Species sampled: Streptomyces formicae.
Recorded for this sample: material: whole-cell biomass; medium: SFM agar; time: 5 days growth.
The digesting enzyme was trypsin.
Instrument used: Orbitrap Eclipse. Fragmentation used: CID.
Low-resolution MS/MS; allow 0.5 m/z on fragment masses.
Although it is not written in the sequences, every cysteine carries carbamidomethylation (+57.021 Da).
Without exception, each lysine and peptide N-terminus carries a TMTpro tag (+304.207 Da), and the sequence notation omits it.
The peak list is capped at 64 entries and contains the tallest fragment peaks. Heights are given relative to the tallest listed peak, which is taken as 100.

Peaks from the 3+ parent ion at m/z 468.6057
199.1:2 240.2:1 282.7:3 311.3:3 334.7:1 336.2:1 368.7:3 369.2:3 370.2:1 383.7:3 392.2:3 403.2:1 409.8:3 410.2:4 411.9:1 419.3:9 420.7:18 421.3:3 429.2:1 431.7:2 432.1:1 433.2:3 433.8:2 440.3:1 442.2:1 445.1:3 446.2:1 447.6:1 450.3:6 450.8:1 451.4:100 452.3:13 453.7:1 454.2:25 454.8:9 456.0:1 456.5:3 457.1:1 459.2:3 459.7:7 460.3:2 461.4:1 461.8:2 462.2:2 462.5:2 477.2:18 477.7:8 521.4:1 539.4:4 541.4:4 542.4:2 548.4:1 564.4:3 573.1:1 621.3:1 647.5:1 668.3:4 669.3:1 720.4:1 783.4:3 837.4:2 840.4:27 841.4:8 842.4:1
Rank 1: SFEDGLK
Probability correct: 0.99
Modifications: only the fixed ones
Mass error: -0.0 ppm
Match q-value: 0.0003
Measured neutral mass: 1402.795 Da
Fragment annotation: {"451.4": "y1+", "840.4": "b5+", "477.2": "b6++", "420.7": "b5++", "452.3": "y1+ iso1", "841.4": "b5+ iso1", "539.4": "b2+", "668.3": "b3+", "564.4": "y2+", "783.4": "b4+", "311.3": "y3++", "282.7": "y2++", "368.7": "y4++", "669.3": "b3+ iso1"}